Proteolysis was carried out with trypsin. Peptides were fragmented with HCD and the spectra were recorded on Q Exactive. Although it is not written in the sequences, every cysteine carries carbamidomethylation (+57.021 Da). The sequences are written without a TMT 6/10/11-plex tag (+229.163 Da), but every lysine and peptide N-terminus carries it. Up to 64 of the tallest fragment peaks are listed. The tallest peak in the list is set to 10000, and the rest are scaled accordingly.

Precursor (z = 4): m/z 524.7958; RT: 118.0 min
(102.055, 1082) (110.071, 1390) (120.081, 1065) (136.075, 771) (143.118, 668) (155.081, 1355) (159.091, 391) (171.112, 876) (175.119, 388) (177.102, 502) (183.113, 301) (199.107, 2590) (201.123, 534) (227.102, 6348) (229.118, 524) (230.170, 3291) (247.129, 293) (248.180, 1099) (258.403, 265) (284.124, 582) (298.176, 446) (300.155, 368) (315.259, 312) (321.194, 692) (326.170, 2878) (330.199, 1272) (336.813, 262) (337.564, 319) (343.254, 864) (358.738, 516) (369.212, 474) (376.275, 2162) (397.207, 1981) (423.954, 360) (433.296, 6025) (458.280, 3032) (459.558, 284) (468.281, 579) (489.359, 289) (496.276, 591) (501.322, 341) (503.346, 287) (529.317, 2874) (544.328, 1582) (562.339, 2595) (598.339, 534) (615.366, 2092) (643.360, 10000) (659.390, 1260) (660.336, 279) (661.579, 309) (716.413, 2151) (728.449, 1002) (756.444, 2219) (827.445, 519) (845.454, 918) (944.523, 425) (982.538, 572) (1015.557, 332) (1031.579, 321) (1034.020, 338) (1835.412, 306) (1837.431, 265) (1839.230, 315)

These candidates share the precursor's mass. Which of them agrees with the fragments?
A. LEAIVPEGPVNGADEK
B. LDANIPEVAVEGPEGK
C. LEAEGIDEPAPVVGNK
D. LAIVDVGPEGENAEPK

B, peptide LDANIPEVAVEGPEGK. Per candidate, the matched b and y ions number 2 for A, 15 for B, 2 for C and 2 for D.

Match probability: 99%
Fragment assignments:
- y1, 376.275
- y2, 433.296
- y3, 562.339
- y4, 659.390
- y4++, 330.199
- y5, 716.413
- y6, 845.454
- y7, 944.523
- y8, 1015.557
- b1, 343.254
- b2, 458.280
- b3, 529.317
- b4, 643.360
- b5, 756.444
- b7, 982.538
- y3-H2O, 544.328
- y4-H2O++, 321.194
- y6-H2O, 827.445
- a1, 315.259
- a3, 501.322
- a4, 615.366
- a5, 728.449
- VA-CO internal, 143.118
- GP internal, 155.081
- VA internal, 171.112
- PE-CO internal, 199.107
- EV-CO internal, 201.123
- PE internal, 227.102
- EV internal, 229.118
- EGP internal, 284.124
- EVA internal, 300.155
- PEV internal, 326.170
- PEVA internal, 397.207
- PEVAV internal, 496.276
- imm(E), 102.055
- whole tag, 230.170